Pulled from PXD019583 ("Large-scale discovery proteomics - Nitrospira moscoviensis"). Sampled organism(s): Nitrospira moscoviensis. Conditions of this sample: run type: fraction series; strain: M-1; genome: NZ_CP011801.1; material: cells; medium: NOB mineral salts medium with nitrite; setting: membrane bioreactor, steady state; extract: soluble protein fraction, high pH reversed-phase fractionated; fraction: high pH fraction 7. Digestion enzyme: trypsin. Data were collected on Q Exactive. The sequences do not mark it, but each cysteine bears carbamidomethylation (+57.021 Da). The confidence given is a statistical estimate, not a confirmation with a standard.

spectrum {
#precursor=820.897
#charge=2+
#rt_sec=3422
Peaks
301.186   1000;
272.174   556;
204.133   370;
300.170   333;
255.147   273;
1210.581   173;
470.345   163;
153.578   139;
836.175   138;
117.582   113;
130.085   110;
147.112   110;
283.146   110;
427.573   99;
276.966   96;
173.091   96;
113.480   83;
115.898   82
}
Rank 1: WLMPMHQTDSLPGK
How sure: 90%
Modified residues: none
Theoretical neutral mass: 1639.7851 Da
Intensity explained: 66%
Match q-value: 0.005
Observed mass: 1639.779 Da
Explained peaks: 130.085 [y1-NH3]; 147.112 [y1]; 204.133 [y2]; 272.174 [a2]; 300.170 [b2]; 301.186 [y3]; 1210.581 [y11]